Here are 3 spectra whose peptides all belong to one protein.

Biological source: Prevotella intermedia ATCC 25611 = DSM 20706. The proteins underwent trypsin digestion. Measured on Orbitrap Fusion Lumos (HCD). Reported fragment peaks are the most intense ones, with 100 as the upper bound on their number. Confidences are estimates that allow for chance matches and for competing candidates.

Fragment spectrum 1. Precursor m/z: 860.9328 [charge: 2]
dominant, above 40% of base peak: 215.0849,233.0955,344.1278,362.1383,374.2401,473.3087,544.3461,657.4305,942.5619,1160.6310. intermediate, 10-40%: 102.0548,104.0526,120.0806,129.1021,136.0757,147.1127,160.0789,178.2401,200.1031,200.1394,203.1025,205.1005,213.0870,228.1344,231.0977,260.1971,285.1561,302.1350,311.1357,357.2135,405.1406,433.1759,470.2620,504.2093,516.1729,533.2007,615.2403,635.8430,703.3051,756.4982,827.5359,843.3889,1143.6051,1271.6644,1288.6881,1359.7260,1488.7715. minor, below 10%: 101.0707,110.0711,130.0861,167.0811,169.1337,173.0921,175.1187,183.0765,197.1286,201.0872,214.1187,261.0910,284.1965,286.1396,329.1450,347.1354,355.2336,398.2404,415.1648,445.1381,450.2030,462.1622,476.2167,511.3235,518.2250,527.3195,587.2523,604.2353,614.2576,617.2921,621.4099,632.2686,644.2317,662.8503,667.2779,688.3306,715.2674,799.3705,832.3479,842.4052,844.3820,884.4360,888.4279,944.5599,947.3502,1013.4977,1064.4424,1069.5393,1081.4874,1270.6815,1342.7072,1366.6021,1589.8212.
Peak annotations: 147.1127 -> y_1 +K, 260.1971 -> y_2 +L, 374.2401 -> y_3 +N, 473.3087 -> y_4 +V, 544.3461 -> y_5 +A, 657.4305 -> y_6 +I, 756.4982 -> y_7 +V, 827.5359 -> y_8 +A, 942.5619 -> y_9 +D, 1160.6310 -> y_10 +W[+31.9898], 1288.6881 -> y_11 +Q, 1359.7260 -> y_12 +A, 1488.7715 -> y_13 +E, 1589.8212 -> y_14 +T, 233.0955 -> b_2 +MT, 362.1383 -> b_3 +E, 433.1759 -> b_4 +A, 1064.4424 -> b_9, 129.1021 -> y_1-H2O, 130.0861 -> y_1-NH3, 357.2135 -> y_3-NH3, 527.3195 -> y_5-NH3, 1143.6051 -> y_10-NH3, 1270.6815 -> y_11-H2O, 1271.6644 -> y_11-NH3, 635.8430 -> y_11-H2O(2+), 1342.7072 -> y_12-NH3, 215.0849 -> b_2-H2O, 344.1278 -> b_3-H2O, 415.1648 -> b_4-H2O, 947.3502 -> b_8-H2O, 205.1005 -> a_2, 173.0921 -> int(EA-CO), 183.0765 -> int(EA-H2O), 200.1031 -> int(AQ), 200.1394 -> int(NL-CO), 201.0872 -> int(EA), 203.1025 -> int(TE-CO), 213.0870 -> int(TE-H2O), 214.1187 -> int(VN), 228.1344 -> int(NL), 231.0977 -> int(TE), 284.1965 -> int(AVI), 285.1561 -> int(AVN), 286.1396 -> int(DAV), 302.1350 -> int(TEA), 311.1357 -> int(EAQ-H2O), 329.1450 -> int(EAQ), 347.1354 -> int(QW[+31.9898]), 355.2336 -> int(AVIA), 398.2404 -> int(IAVN), 405.1406 -> int(W[+31.9898]DA), 462.1622 -> int(QW[+31.9898]D), 504.2093 -> int(W[+31.9898]DAV), 533.2007 -> int(AQW[+31.9898]D), 101.0707 -> imm(Q), 102.0548 -> imm(E), 104.0526 -> imm(M)
Putative peptide: MTEAQW[+31.9898]DAVIAVNLK
Probability correct: 0.90

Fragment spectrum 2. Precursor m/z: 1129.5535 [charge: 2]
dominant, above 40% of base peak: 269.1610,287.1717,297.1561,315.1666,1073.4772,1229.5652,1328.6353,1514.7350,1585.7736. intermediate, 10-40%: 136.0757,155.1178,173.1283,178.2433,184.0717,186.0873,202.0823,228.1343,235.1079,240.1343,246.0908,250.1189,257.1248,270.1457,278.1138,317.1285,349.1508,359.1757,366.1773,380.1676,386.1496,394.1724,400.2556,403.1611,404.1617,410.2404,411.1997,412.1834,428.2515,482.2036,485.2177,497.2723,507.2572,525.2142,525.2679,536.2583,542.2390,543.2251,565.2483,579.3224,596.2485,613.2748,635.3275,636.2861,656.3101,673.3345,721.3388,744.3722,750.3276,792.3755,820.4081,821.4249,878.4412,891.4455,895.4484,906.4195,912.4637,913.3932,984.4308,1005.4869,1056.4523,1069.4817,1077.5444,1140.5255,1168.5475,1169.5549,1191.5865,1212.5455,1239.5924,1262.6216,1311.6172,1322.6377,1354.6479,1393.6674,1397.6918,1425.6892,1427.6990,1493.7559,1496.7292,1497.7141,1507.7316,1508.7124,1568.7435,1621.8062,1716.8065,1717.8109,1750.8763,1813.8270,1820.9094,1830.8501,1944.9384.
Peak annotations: 1073.4772 -> y_11, 1229.5652 -> y_13 +GV, 1328.6353 -> y_14 +V, 1427.6990 -> y_15 +V, 1514.7350 -> y_16 +S, 1585.7736 -> y_17 +A, 1716.8065 -> y_18 +M, 1830.8501 -> y_19 +N, 202.0823 -> b_3 +GGS, 315.1666 -> b_4 +I, 428.2515 -> b_5 +I, 673.3345 -> b_7 +NM, 744.3722 -> b_8 +A, 1493.7559 -> b_16, 1621.8062 -> b_18 +AG, 1820.9094 -> b_20 +QA, 1056.4523 -> y_11-NH3, 1212.5455 -> y_13-NH3, 1311.6172 -> y_14-NH3, 1496.7292 -> y_16-H2O, 1497.7141 -> y_16-NH3, 1568.7435 -> y_17-NH3, 1813.8270 -> y_19-NH3, 184.0717 -> b_3-H2O, 297.1561 -> b_4-H2O, 410.2404 -> b_5-H2O, 525.2679 -> b_6-NH3, 656.3101 -> b_7-NH3, 912.4637 -> b_10-H2O, 287.1717 -> a_4, 400.2556 -> a_5, 186.0873 -> int(NA), 228.1343 -> int(IN), 235.1079 -> int(YA), 246.0908 -> int(NM), 250.1189 -> int(NY-CO), 257.1248 -> int(AGQ), 278.1138 -> int(NY), 317.1285 -> int(NMA), 349.1508 -> int(ANY), 359.1757 -> int(INM), 380.1676 -> int(HGNA), 404.1617 -> int(NMAS), 136.0757 -> imm(Y), 1717.8109 -> y_18 13C
Putative peptide: GGSIINMASVVGVHGNAGQANYAA
Probability correct: 0.99

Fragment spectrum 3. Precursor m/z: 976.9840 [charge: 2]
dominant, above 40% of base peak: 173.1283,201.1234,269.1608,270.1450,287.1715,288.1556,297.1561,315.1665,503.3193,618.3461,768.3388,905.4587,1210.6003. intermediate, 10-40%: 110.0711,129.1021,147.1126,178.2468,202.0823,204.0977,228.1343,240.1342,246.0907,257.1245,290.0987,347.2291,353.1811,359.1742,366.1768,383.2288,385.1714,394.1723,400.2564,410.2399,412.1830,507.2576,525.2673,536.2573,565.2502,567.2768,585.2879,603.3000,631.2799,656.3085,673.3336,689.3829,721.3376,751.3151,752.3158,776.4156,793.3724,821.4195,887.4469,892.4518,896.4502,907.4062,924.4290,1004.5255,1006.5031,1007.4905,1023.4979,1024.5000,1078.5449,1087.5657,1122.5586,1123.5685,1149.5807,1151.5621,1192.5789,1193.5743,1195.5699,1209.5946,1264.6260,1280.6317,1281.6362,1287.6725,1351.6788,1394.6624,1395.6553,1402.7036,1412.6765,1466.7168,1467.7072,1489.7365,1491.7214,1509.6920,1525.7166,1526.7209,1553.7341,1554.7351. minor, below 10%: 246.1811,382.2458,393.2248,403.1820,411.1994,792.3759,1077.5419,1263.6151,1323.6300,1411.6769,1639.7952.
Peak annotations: 204.0977 -> y_2 +AN, 631.2799 -> y_7, 768.3388 -> y_8 +H, 924.4290 -> y_10 +GV, 1023.4979 -> y_11 +V, 1122.5586 -> y_12 +V, 1209.5946 -> y_13 +S, 1280.6317 -> y_14 +A, 1411.6769 -> y_15 +M, 1525.7166 -> y_16 +N, 202.0823 -> b_3 +GGS, 315.1665 -> b_4 +I, 673.3336 -> b_7 +INM, 751.3151 -> y_8-NH3, 907.4062 -> y_10-NH3, 1192.5789 -> y_13-NH3, 1263.6151 -> y_14-NH3, 297.1561 -> b_4-H2O, 410.2399 -> b_5-H2O, 525.2673 -> b_6-NH3, 656.3085 -> b_7-NH3, 287.1715 -> a_4, 257.1245 -> int(AGQ), 359.1742 -> int(INM), 393.2248 -> int(VGVH), 110.0711 -> imm(H), 1024.5000 -> y_11 13C, 1123.5685 -> y_12 13C
Putative peptide: GGSIINMASVVGVHGNAGQAN
Probability correct: 0.99

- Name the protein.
  3-oxoacyl-[acyl-carrier-protein] reductase (fabG, A0A0H5BA35).

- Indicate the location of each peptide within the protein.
  MTEAQWDAVIAVNLK (103-117), GGSIINMASVVGVHGNAGQAN (135-155), GGSIINMASVVGVHGNAGQANYAA (135-158).

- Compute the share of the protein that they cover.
  39 of 248 residues; coverage 16%.